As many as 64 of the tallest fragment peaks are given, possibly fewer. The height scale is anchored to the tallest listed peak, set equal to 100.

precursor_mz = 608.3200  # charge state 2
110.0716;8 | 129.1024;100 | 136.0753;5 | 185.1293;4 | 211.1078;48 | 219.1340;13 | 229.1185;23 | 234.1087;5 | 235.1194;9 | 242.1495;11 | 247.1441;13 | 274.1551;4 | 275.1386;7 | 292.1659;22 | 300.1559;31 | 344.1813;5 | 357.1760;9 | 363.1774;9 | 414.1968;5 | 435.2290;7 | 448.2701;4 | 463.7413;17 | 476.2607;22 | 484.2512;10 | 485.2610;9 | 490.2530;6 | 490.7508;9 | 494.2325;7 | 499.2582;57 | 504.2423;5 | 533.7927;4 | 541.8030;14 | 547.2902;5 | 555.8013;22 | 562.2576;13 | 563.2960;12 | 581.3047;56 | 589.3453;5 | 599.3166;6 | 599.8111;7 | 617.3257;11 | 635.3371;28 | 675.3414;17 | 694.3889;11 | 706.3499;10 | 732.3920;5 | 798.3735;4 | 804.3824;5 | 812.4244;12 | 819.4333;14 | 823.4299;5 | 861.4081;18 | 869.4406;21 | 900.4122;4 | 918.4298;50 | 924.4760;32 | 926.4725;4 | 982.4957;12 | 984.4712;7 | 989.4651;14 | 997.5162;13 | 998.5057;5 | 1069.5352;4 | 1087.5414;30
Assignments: 219.1340: y2 +IS; 484.2512: y5 +HGA; 581.3047: y6 +P; 694.3889: y7 +L; 823.4299: y8 +E; 924.4760: y9 +T; 1087.5414: y10 +Y; 292.1659: b2 +KY; 635.3371: b5 +TEL; 732.3920: b6 +P; 435.2290: b7++ +H; 926.4725: b8 +G; 463.7413: b8++; 997.5162: b9 +A; 499.2582: b9++; 555.8013: b10++ +I; 563.2960: y6-H2O; 1069.5352: y10-H2O; 274.1551: b2-H2O; 275.1386: b2-NH3; 504.2423: b4-H2O; 617.3257: b5-H2O; 490.2530: b9-H2O++; 490.7508: b9-NH3++; 547.2902: b10-NH3++; 599.3166: prec-H2O++; 599.8111: prec-NH3++; 185.1293: internal AI; 235.1194: internal PH; 242.1495: internal GAI; 344.1813: internal TEL; 363.1774: internal PHGA; 476.2607: internal PHGAI; 110.0716: immonium H; 136.0753: immonium Y
Proposed peptide: KYTELPHGAIS - 99%
PTMs: none | Formula: C55H86N14O17 | Theoretical neutral mass: 1214.6295 Da | Backbone bonds with an ion: 10 of 10 | Source protein: dCTP pyrophosphatase 1 (DCTPP1, Q9H773) | Location: 140-150 | Organism: Homo sapiens

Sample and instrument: Sample origin: Homo sapiens. Fragmentation was carried out by HCD.